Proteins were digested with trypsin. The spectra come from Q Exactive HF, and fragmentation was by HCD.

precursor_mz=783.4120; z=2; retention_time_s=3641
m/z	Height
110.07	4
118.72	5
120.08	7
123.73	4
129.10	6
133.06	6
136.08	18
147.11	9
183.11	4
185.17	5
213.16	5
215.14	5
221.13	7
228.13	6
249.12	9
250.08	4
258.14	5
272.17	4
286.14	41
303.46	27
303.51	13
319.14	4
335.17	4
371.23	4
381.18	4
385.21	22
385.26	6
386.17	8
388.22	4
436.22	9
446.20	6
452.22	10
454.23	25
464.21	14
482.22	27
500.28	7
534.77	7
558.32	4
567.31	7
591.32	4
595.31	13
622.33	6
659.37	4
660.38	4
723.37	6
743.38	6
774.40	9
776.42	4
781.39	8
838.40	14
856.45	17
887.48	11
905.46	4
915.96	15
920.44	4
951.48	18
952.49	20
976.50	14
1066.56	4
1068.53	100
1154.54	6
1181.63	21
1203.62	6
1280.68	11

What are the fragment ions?
y2 +PR (272.17), y3 +I (385.26), y4 +D (500.28), y6 +QD (743.38), y7 +I (856.45), y9 +PD (1068.53), y9(2+) (534.77), y10 +L (1181.63), y10(2+) (591.32), y11 +V (1280.68), b3 +DGI (286.14), b4 +V (385.21), b10 (1066.56), a3 (258.14), prec-18(2+) (774.40), int PDIQ (454.23)

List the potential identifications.
DGIVLPDIQDDIPR - confident, 99%

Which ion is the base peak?
The ion at m/z 1068.53 is y9, corresponding to the last 9 residues (PDIQDDIPR), charge 1+.

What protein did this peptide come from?
V-type proton ATPase subunit a (Vha100-2, Q9VE75), residues 75 to 88.